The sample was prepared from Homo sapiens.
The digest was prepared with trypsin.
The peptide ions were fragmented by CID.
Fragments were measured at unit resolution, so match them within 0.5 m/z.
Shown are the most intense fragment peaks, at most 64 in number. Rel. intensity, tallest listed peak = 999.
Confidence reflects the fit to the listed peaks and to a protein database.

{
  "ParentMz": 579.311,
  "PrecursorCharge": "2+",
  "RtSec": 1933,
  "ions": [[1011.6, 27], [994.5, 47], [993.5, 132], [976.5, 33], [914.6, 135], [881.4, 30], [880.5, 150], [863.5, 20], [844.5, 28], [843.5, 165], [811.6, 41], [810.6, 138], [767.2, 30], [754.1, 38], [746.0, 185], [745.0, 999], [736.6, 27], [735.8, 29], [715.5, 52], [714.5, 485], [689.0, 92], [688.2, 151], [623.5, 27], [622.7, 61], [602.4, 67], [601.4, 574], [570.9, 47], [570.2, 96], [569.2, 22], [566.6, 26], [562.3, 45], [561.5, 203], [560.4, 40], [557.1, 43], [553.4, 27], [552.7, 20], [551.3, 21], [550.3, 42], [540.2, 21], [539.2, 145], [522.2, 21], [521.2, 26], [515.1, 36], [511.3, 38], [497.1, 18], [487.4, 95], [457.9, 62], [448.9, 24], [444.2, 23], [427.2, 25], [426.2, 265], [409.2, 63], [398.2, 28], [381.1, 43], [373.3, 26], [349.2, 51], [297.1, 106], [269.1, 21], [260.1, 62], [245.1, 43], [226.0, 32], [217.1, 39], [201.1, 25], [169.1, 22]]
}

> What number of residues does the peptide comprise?
Residues: 10.

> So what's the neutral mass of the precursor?
Neutral mass = 2 × (m/z − 1.00728) = 1156.607 Da.

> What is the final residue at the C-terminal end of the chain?
K, lysine.

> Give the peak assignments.
601.4  y5
714.5  y6
426.2  b4-H2O
843.5  y7
880.5  b8-H2O
539.2  b5-H2O
914.6  y8
993.5  b9-H2O
297.1  b3-H2O
570.2  parent-H2O++
487.4  y4
602.4  y5 isotope
260.1  y2
715.5  y6 isotope
226.0  b2-H2O
844.5  y7 isotope
373.3  y3
444.2  b4

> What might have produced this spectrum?
ENAEINNIIK (99%)

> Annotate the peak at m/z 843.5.
The ion at m/z 843.5 is y7, corresponding to the last 7 residues (EINNIIK), charge 1+.